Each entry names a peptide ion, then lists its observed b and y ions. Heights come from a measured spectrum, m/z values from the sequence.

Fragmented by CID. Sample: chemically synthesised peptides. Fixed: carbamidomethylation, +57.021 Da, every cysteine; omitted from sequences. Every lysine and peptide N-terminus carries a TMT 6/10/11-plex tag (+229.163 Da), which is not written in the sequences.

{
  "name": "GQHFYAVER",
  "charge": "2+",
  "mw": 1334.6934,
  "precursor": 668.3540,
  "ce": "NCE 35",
  "peakList": [[287.192,13,"b1"],[304.162,7,"y2"],[350.192,7,"b4^2"],[415.250,13,"b2"],[431.724,33,"b5^2"],[467.243,87,"b6^2"],[474.267,20,"y4"],[516.777,13,"b7^2"],[552.309,33,"b3"],[581.298,40,"b8^2"],[637.330,100,"y5"],[699.378,53,"b4"],[784.399,27,"y6"],[862.441,20,"b5"],[921.458,33,"y7"],[933.478,20,"b6"],[1032.546,27,"b7"],[1049.516,7,"y8"],[1161.589,73,"b8"]]
}

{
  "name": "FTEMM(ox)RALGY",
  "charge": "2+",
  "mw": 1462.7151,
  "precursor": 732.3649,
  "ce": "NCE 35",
  "peakList": [[239.103,6,"y2"],[352.187,2,"y3"],[377.239,36,"b1"],[423.224,2,"y4"],[478.286,17,"b2"],[521.257,61,"b6^2"],[556.775,31,"b7^2"],[579.325,22,"y5"],[607.329,100,"b3"],[613.317,72,"b8^2"],[641.828,73,"b9^2"],[726.360,2,"y6"],[738.369,28,"b4"],[857.401,47,"y7"],[885.405,14,"b5"],[986.443,14,"y8"],[1041.506,1,"b6"],[1087.491,36,"y9"],[1112.543,2,"b7"],[1225.627,5,"b8"]]
}

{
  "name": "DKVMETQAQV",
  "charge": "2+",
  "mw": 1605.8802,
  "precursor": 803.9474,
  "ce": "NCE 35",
  "peakList": [[345.197,8,"b1"],[531.307,11,"b5^2"],[546.288,1,"y5"],[581.831,11,"b6^2"],[631.852,16,"y9^2"],[645.860,75,"b7^2"],[681.379,59,"b8^2"],[702.455,6,"b2"],[745.408,100,"b9^2"],[932.564,7,"b4"],[1061.607,13,"b5"],[1162.654,6,"b6"],[1262.698,8,"y9"],[1290.713,7,"b7"],[1361.750,12,"b8"]]
}

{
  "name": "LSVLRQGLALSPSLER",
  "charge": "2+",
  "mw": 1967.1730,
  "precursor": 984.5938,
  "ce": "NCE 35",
  "peakList": [[343.254,10,"b1"],[417.246,2,"y3"],[430.286,13,"b2"],[504.278,2,"y4"],[529.355,18,"b3"],[584.374,22,"b9^2"],[585.828,2,"y11^2"],[601.330,27,"y5"],[640.916,12,"b10^2"],[642.439,17,"b4"],[663.878,3,"y12^2"],[684.432,18,"b11^2"],[688.362,23,"y6"],[720.420,7,"y13^2"],[732.959,3,"b12^2"],[769.954,5,"y14^2"],[776.475,20,"b13^2"],[798.540,25,"b5"],[801.446,13,"y7"],[813.470,10,"y15^2"],[833.017,20,"b14^2"],[872.484,13,"y8"],[897.538,87,"b15^2"],[926.598,10,"b6"],[1042.589,28,"y10"],[1096.704,13,"b8"],[1167.741,15,"b9"],[1170.648,35,"y11"],[1280.825,32,"b10"],[1326.749,3,"y12"],[1367.857,45,"b11"],[1464.910,3,"b12"],[1551.942,5,"b13"],[1625.933,2,"y15"],[1665.026,8,"b14"],[1794.069,100,"b15"]]
}

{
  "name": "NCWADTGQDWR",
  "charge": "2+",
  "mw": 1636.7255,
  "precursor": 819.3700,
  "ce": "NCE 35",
  "peakList": [[344.213,9,"b1"],[361.198,82,"y2"],[476.225,3,"y3"],[504.244,6,"b2"],[647.767,1,"y10^2"],[661.305,3,"y5"],[690.323,7,"b3"],[761.360,11,"b4"],[762.353,75,"y6"],[876.387,88,"b5"],[877.380,30,"y7"],[948.417,6,"y8"],[977.435,7,"b6"],[1034.456,3,"b7"],[1134.496,5,"y9"],[1162.515,6,"b8"],[1277.542,100,"b9"],[1294.527,4,"y10"],[1463.621,3,"b10"]]
}

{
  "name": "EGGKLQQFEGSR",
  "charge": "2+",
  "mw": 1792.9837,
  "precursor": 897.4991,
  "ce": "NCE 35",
  "peakList": [[262.151,2,"y2"],[319.172,21,"y3"],[359.213,12,"b1"],[416.234,3,"b2"],[448.215,3,"y4"],[473.256,4,"b3"],[536.332,3,"b6^2"],[595.283,8,"y5"],[600.361,16,"b7^2"],[661.375,1,"y9^2"],[673.895,15,"b8^2"],[689.886,9,"y10^2"],[718.396,100,"y11^2"],[723.342,10,"y6"],[738.417,30,"b9^2"],[766.927,12,"b10^2"],[810.443,28,"b11^2"],[830.514,18,"b4"],[851.401,13,"y7"],[943.598,10,"b5"],[964.485,16,"y8"],[1071.656,14,"b6"],[1199.715,12,"b7"],[1321.743,3,"y9"],[1346.783,5,"b8"],[1378.764,2,"y10"],[1435.786,18,"y11"],[1475.826,32,"b9"],[1532.847,2,"b10"],[1619.879,13,"b11"]]
}

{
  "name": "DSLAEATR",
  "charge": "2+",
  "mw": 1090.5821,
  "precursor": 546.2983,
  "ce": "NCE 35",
  "peakList": [[175.119,20,"y1"],[276.167,2,"y2"],[330.687,9,"y6^2"],[345.197,33,"b1"],[347.204,67,"y3"],[432.229,16,"b2"],[476.246,5,"y4"],[616.350,37,"b4"],[660.367,9,"y6"],[745.393,100,"b5"],[747.400,48,"y7"],[816.430,40,"b6"],[917.478,29,"b7"]]
}

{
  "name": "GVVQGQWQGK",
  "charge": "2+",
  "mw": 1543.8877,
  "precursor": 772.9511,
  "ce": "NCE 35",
  "peakList": [[287.192,24,"b1"],[376.276,20,"y1"],[386.260,61,"b2"],[433.297,58,"y2"],[466.761,1,"y6^2"],[485.328,63,"b3"],[561.356,35,"y3"],[613.387,71,"b4"],[670.409,23,"b5"],[747.435,61,"y4"],[798.467,53,"b6"],[875.494,18,"y5"],[932.515,100,"y6"],[984.546,27,"b7"],[1060.574,57,"y7"],[1112.605,38,"b8"],[1159.642,43,"y8"],[1169.626,13,"b9"],[1258.711,12,"y9"]]
}

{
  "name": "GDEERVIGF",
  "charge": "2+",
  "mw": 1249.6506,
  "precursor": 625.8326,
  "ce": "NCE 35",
  "peakList": [[223.108,6,"y2"],[287.192,5,"b1"],[336.192,3,"y3"],[360.706,1,"y6^2"],[402.219,100,"b2"],[408.706,87,"b5^2"],[458.240,29,"b6^2"],[514.782,32,"b7^2"],[531.261,88,"b3"],[543.293,55,"b8^2"],[591.361,39,"y5"],[660.304,34,"b4"],[720.404,75,"y6"],[816.405,3,"b5"],[849.446,66,"y7"],[915.473,2,"b6"],[964.473,4,"y8"],[1028.557,2,"b7"],[1085.579,1,"b8"]]
}

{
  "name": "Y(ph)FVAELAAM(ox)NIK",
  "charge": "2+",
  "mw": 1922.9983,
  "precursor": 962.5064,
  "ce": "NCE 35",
  "peakList": [[376.276,66,"y1"],[446.760,3,"y6^2"],[473.200,25,"b1"],[489.360,14,"y2"],[603.403,43,"y3"],[620.268,31,"b2"],[719.337,53,"b3"],[726.410,1,"y11^2"],[750.438,18,"y4"],[790.374,52,"b4"],[821.475,54,"y5"],[892.512,67,"y6"],[919.416,100,"b5"],[1005.596,50,"y7"],[1032.500,93,"b6"],[1103.538,91,"b7"],[1134.639,34,"y8"],[1174.575,63,"b8"],[1205.676,45,"y9"],[1304.745,20,"y10"],[1321.610,18,"b9"],[1435.653,14,"b10"],[1451.813,17,"y11"],[1548.737,41,"b11"]]
}